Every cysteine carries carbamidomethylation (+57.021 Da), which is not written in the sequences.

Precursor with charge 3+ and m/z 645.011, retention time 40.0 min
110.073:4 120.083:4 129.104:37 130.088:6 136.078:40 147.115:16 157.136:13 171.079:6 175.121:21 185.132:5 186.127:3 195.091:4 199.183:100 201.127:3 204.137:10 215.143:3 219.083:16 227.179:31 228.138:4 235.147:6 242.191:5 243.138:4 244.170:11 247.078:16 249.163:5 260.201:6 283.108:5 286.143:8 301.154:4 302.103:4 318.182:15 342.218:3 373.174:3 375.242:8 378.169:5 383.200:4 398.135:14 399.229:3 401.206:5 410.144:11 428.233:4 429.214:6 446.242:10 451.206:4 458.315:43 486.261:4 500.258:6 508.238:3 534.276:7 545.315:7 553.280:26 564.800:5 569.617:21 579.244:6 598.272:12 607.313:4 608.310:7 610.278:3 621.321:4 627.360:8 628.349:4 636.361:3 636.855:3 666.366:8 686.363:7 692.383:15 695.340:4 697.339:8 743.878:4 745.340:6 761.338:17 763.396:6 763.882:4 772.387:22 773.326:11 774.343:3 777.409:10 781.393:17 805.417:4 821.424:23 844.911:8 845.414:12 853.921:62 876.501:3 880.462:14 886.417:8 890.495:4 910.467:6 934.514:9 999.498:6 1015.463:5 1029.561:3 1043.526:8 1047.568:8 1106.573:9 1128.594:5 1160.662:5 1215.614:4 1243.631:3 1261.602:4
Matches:
1. LIYGDKDGHIEFVQNGK: 99%
Matched intensity: 53%
Cleavages seen: 15 of 16
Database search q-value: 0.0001
Peak labels: a2 (199.183), y15^2 (853.921), Imm-Y (136.078), y1-18 (129.104), b2 (227.179), y7 (821.424), y14^2 (772.387), y15^3 (569.617), y1 (147.115), y3 (318.182), y6 (692.383), b8-17 (845.414), y2 (204.137), y4 (446.242), y8 (934.514), y15-18^2 (844.911), y5 (545.315), y12^2 (686.363), y4-17 (429.214), y1-17 (130.088), y16^2 (910.467), b9 (999.498), b9^2 (500.258), y10 (1128.594), y10^2 (564.800), Imm-H (110.073), y16^3 (607.313), b7 (805.417), y3-17 (301.154), y13^2 (743.878), y4-18 (428.233), b11^2 (621.321), VQ internal (228.138), IE internal (243.138), Imm-F (120.083), y14-17^2 (763.882), GH internal (195.091), y11 (1243.631), IE-28 internal (215.143), y2-18 (186.127)
Likely also present: AIDTITETAVEK/2 at m/z 645.85, with b2 (185.132), b4 (401.206), y7 (777.409), y8 (890.495), y10 (1106.573)

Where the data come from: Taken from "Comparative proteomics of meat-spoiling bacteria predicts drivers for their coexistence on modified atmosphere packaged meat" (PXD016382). Conditions of this sample: material: bacterial cells; medium: meat simulation medium; time: exponential growth phase. Proteolysis was carried out with trypsin. Recorded with HCD fragmentation (instrument: Q Exactive HF-X).